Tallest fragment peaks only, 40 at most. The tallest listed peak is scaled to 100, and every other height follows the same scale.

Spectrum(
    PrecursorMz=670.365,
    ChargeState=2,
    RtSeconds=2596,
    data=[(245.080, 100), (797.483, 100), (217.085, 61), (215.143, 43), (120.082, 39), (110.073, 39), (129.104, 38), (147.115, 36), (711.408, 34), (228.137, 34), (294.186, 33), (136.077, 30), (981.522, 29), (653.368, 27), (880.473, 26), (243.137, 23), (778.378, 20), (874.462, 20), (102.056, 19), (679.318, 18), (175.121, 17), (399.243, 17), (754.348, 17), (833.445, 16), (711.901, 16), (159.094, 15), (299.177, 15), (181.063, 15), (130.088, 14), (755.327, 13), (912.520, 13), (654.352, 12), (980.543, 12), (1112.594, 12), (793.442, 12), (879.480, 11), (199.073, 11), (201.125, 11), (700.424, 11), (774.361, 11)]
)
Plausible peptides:
1. INAEDPPMVVVR	good
PTMs: none; Formula: C58H98N16O18S; Explained intensity: 23%; Bond coverage: 6 of 11; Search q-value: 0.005; Termini: one end was not made by the enzyme; Residues the ladder does not order: I1-N2, P7-V11
Peak assignments: 102.056: Imm-E | 175.121: y1 | 228.137: b2 | 299.177: b3 | 399.243: y7^2 | 700.424: y6 | 797.483: y7 | 912.520: y8 | 1112.594: y10

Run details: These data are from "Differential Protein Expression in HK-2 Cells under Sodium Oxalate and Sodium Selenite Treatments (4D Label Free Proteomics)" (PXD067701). organism=Homo sapiens. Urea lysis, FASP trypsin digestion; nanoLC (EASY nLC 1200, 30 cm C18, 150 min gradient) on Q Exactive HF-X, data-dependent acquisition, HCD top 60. Sample details: strain: HK-2; material: cells. The peptides result from digestion with trypsin. Fragment ions were generated by HCD.